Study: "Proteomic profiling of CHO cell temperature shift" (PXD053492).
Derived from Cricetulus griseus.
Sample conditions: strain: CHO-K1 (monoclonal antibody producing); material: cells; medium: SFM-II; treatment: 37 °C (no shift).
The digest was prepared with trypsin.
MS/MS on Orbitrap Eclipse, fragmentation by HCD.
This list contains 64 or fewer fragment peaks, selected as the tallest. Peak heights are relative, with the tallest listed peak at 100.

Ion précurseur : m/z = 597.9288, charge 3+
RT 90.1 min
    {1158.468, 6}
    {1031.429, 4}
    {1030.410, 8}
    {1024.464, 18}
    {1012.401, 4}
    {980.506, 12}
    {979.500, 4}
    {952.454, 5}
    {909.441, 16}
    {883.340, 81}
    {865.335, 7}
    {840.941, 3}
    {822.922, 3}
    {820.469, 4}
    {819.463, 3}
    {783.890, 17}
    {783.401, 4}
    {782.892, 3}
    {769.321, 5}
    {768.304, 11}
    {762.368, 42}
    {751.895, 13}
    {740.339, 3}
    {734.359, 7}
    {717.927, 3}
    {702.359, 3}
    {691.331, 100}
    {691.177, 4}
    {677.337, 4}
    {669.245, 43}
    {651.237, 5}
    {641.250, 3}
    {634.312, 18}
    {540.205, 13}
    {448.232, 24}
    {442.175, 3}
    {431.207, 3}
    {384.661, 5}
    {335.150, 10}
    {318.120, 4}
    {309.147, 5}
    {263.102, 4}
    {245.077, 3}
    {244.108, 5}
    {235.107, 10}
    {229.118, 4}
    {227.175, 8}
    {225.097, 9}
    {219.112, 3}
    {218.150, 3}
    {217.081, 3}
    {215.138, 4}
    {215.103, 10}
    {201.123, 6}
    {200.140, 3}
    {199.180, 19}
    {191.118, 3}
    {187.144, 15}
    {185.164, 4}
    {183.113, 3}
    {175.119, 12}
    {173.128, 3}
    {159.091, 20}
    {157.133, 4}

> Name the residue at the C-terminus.
Arginine [R].

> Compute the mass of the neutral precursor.
The calculation (m/z − 1.00728) × 3 returns 1790.765 Da.

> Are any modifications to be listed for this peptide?
Yes, this peptide has carbamidomethylation on C14.

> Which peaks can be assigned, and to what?
y1 (175.12); y2 (335.15); y3 (448.23); y4 (634.31); y5 (691.33); y6 (762.37); y7 (909.44); y8 (1024.46); b2 (225.10); b5 (540.21); b6 (669.25); b7++ (384.66); b8 (883.34); b8++ (442.18); b9 (1030.41); b11 (1158.47); y2-NH3 (318.12); y3-NH3 (431.21); y4-NH3++ (309.15); b6-H2O (651.24); b8-H2O (865.34); b9-H2O (1012.40); a6 (641.25); int FA-CO (191.12); int EV-CO (201.12); int VD (215.10); int SE (217.08); int FA (219.11); int EV (229.12); int DF-CO (235.11); int GW (244.11); int DF (263.10); imm W (159.09)

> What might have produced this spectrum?
HSEGEEVDFAGWLC[Carbamidomethyl]R [almost certain, 99%]